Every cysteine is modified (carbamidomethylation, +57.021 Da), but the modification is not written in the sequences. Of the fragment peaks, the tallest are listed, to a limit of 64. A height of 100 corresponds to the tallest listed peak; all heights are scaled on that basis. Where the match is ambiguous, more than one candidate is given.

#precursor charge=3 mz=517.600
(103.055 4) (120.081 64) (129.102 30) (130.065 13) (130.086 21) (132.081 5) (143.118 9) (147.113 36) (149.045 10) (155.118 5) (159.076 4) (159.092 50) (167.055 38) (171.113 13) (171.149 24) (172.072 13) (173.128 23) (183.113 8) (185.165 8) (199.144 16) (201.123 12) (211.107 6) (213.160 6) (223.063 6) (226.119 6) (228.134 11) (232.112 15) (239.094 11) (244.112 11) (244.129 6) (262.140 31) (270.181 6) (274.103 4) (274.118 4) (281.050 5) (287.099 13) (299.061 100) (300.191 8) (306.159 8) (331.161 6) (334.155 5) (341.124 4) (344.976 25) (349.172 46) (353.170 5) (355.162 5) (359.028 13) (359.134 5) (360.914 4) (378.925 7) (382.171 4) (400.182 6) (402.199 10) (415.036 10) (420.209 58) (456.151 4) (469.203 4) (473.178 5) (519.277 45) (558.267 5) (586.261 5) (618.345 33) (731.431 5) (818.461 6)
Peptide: LNGDWFSIVVASDK (very strong, 99%)
Calculated mass: 1549.7777 Da; Matched intensity: 68%; Bond coverage: 11 of 13; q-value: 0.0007
Fragment ions:
- 147.113: y1
- 262.140: y2
- 349.172: y3
- 420.209: y4
- 519.277: y5
- 618.345: y6
- 731.431: y7
- 818.461: y8
- 228.134: b2
- 400.182: b4
- 586.261: b5
- 129.102: y1-H2O
- 130.086: y1-NH3
- 244.129: y2-H2O
- 331.161: y3-H2O
- 402.199: y4-H2O
- 211.107: b2-NH3
- 382.171: b4-H2O
- 558.267: a5
- 143.118: internal-VA-CO
- 159.076: internal-AS
- 171.113: internal-VA
- 171.149: internal-VV-CO
- 172.072: internal-NG
- 173.128: internal-SI-CO
- 183.113: internal-SI-H2O
- 185.165: internal-IV-CO
- 199.144: internal-VV
- 201.123: internal-SI
- 213.160: internal-IV
- 270.181: internal-VVA
- 274.103: internal-ASD
- 287.099: internal-NGD
- 300.191: internal-SIV
- 306.159: internal-WF-CO
- 334.155: internal-WF
- 359.134: internal-GDW
- 473.178: internal-NGDW
- 120.081: imm. F
- 159.092: imm. W

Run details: The biological source of the sample is Rattus norvegicus. Sample conditions: method: nanoLC-MS/MS, data-dependent acquisition, label-free. The proteins had been digested by trypsin.